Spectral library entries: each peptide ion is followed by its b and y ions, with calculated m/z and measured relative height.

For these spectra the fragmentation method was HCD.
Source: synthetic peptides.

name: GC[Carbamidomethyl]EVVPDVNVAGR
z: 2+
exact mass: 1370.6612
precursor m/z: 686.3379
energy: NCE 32
Product m/z | RelativeIntensity [%] | Ion
175.119 | 2 | y1
218.059 | 26 | b2
232.140 | 1 | y2
303.178 | 2 | y3
347.102 | 38 | b3
402.246 | 2 | y4
414.222 | 5 | y8^2
446.170 | 28 | b4
463.756 | 1 | y9^2
516.289 | 3 | y5
545.239 | 4 | b5
615.357 | 18 | y6
730.384 | 3 | y7
827.437 | 100 | y8
926.505 | 21 | y9
1025.574 | 7 | y10
1154.616 | 4 | y11

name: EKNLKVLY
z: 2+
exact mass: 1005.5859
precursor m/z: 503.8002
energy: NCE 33
Product m/z | RelativeIntensity [%] | Ion
182.081 | 100 | y1
258.145 | 6 | b2
295.165 | 39 | y2
356.721 | 4 | b6^2
372.188 | 10 | b3
394.234 | 4 | y3
413.263 | 5 | b7^2
439.279 | 22 | y7^2
485.272 | 9 | b4
522.329 | 22 | y4
613.367 | 9 | b5
635.413 | 9 | y5
712.435 | 18 | b6
749.456 | 18 | y6
825.519 | 13 | b7

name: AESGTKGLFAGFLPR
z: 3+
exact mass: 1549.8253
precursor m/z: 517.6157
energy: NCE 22
Product m/z | RelativeIntensity [%] | Ion
201.087 | 29 | b2
266.666 | 4 | y4^2
272.172 | 8 | y2
288.119 | 4 | b3
295.176 | 4 | y5^2
330.695 | 8 | y6^2
385.256 | 12 | y3
404.229 | 4 | y7^2
446.232 | 4 | b9^2
481.751 | 4 | b10^2
510.261 | 4 | b11^2
532.324 | 10 | y4
589.346 | 33 | y5
632.364 | 10 | y12^2
660.383 | 14 | y6
675.880 | 100 | y13^2
740.401 | 4 | y14^2
744.389 | 8 | b8
807.451 | 4 | y7
891.457 | 10 | b9
962.494 | 2 | b10
1019.516 | 4 | b11

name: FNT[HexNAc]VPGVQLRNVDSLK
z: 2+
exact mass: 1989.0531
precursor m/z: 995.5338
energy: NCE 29
Product m/z | RelativeIntensity [%] | Ion
147.113 | 6 | y1
260.197 | 1 | y2
262.119 | 12 | b2
347.229 | 23 | y3
663.380 | 48 | y12^2
712.915 | 7 | y13^2
764.910 | 2 | b12^2
831.468 | 2 | y7
944.552 | 2 | y8
1072.611 | 7 | y9
1228.701 | 4 | y11
1325.754 | 100 | y12
1424.822 | 2 | y13
1643.839 | 3 | b13

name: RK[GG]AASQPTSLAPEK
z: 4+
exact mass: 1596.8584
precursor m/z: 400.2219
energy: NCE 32
Product m/z | RelativeIntensity [%] | Ion
147.113 | 17 | y1
187.108 | 11 | y3^2
222.626 | 2 | y4^2
235.645 | 2 | b3^2
271.164 | 6 | b4^2
276.155 | 14 | y2
279.168 | 1 | y5^2
285.159 | 2 | b7^3
314.680 | 6 | b5^2
373.208 | 100 | y3
378.709 | 7 | b6^2
421.735 | 2 | y8^2
444.245 | 35 | y4
470.283 | 6 | b3
477.759 | 1 | b8^2
521.275 | 2 | b9^2
541.320 | 14 | b4
557.329 | 7 | y5
628.353 | 8 | b5
644.361 | 27 | y6
745.409 | 6 | y7
756.411 | 27 | b6
842.462 | 3 | y8

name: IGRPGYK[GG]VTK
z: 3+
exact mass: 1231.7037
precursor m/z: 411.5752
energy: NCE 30
Product m/z | RelativeIntensity [%] | Ion
147.113 | 15 | y1
171.113 | 2 | b2
248.160 | 12 | y2
327.214 | 3 | b3
347.229 | 5 | y3
443.748 | 1 | b7^2
453.756 | 2 | y7^2
481.288 | 3 | b5
531.806 | 32 | y8^2
560.317 | 100 | y9^2
589.367 | 4 | y4
644.352 | 3 | b6
906.504 | 5 | y7